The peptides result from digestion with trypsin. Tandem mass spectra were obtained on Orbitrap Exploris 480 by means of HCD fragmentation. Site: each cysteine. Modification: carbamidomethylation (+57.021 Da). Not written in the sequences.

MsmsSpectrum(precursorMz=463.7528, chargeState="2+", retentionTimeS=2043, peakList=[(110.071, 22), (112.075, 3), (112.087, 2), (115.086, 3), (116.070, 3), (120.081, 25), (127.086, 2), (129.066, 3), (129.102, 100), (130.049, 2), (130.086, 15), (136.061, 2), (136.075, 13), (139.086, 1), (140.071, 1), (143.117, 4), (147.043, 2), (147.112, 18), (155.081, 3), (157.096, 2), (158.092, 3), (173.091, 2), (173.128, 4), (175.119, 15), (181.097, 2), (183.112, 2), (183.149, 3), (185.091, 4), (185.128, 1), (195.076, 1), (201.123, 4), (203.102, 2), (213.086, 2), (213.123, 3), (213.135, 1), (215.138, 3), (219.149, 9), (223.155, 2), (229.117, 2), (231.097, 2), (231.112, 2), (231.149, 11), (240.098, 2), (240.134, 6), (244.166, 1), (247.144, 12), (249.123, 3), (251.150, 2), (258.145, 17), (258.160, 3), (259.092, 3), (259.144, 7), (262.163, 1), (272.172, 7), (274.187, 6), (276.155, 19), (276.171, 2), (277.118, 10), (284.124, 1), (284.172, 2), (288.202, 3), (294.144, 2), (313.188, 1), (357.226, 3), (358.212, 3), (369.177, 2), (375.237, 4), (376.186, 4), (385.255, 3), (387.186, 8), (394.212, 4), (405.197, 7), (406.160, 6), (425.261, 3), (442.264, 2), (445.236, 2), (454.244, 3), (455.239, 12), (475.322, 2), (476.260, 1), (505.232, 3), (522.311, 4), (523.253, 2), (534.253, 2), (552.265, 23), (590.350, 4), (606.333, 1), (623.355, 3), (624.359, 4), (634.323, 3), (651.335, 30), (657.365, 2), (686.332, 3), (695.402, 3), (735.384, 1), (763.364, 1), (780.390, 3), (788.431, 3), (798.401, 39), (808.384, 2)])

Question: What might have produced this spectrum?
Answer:
1. KFVFEEK, probability 99%

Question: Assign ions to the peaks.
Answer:
| m/z | ion |
|---|---|
| 120.081 | Imm-F |
| 129.102 | y1-H2O |
| 130.086 | y1-NH3 |
| 147.112 | y1 |
| 219.149 | int. FV-CO |
| 231.097 | int. EE-CO |
| 247.144 | int. FV |
| 249.123 | int. FE-CO |
| 258.145 | y2-H2O |
| 258.160 | b2-H2O |
| 259.092 | int. EE |
| 259.144 | b2-NH3 |
| 276.155 | y2 |
| 276.171 | b2 |
| 277.118 | int. FE |
| 357.226 | b3-H2O |
| 358.212 | b3-NH3 |
| 375.237 | b3 |
| 376.186 | int. VFE |
| 387.186 | y3-H2O |
| 394.212 | int. FVF |
| 405.197 | y3 |
| 406.160 | int. FEE |
| 455.239 | prec-NH3++ |
| 522.311 | b4 |
| 523.253 | int. FVFE |
| 534.253 | y4-H2O |
| 552.265 | y4 |
| 634.323 | b5-NH3 |
| 651.335 | y5 |
| 763.364 | b6-NH3 |
| 780.390 | b6 |
| 798.401 | y6 |

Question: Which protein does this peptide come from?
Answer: Jacalin-type lectin domain-containing protein (HID58_028437, A0ABQ8CA96, Brassica napus), residues 288 to 294 (other genes whose proteins hold it: 14).

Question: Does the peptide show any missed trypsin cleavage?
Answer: The chain stayed uncut after K1, which makes 1.